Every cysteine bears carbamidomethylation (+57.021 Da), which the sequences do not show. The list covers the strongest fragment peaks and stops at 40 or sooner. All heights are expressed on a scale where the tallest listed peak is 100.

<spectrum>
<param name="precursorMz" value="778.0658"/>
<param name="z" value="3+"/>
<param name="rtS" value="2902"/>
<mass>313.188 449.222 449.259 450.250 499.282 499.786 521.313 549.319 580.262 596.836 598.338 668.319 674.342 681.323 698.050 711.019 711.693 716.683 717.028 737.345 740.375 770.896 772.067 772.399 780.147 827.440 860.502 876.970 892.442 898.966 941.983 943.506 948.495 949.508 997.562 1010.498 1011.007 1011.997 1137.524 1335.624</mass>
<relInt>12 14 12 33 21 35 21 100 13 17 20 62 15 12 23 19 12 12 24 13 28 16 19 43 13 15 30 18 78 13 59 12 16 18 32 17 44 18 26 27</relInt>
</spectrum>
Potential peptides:
* LAQHVPTLHPTSEELVMGNMK: confident
Modifications: none; Explained intensity: 66%; Backbone bonds with an ion: 11 of 20; Stretches of unproven order: A2-Q3, P6-L8, P10-T11, S12-E14, G18-K21
Fragment ions:
313.188  b3
449.222  y4
450.250  b4
499.282  b9 2+
549.319  b5
580.262  y5
598.338  b11 2+
668.319  y12 2+
740.375  y20 3+
770.896  b14 2+
772.067  prec-H2O 3+
772.399  prec-NH3 3+
827.440  b15 2+
860.502  b8
876.970  b16 2+
892.442  y16 2+
941.983  y17 2+
997.562  b9
1010.498  y18 2+
1137.524  y10
1335.624  y12

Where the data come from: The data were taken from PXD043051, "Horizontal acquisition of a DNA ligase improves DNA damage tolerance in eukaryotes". Taxonomy: Adineta vaga. Recorded for this sample: material: whole animal soluble protein extract. The proteins underwent trypsin digestion. The measurements were made on timsTOF Pro.